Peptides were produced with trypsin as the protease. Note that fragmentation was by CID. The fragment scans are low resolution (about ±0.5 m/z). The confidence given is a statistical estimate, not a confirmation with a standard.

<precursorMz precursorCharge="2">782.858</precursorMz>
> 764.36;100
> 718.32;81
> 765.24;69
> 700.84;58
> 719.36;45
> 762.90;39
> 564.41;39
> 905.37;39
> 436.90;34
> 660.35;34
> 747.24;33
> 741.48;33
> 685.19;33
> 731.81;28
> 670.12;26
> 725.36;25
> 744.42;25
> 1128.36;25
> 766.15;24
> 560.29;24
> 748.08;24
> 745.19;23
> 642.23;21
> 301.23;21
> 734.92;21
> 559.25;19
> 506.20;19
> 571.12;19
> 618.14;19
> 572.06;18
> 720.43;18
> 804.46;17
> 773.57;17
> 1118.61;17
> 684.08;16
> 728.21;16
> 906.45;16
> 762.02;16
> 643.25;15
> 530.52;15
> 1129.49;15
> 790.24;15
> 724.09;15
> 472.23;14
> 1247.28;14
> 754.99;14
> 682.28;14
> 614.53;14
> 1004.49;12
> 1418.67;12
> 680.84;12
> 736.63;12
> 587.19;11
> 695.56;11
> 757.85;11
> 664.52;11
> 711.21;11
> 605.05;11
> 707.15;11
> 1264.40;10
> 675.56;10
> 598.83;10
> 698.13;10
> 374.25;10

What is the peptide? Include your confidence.
#1 TTDENVTGSTSGNPGK (99%)

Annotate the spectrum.
ion	m/z
y10 or b9	905.37
y7 or b6	660.35
y8	747.24
b7-NH3	744.42
b6-H2O or y7-H2O	642.23
y3	301.23
y6	559.25
y9	804.46
y12	1118.61
y5	472.23
y11	1004.49
b15	1418.67
b13	1264.40
y8^2	374.25

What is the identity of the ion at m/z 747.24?
Ion: y8. m/z: 747.24. Corresponds to the last 8 residues (STSGNPGK), charge 1+.

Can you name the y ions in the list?
y3, y5, y6, y8, y9, y11 and y12.

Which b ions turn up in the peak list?
b13 and b15.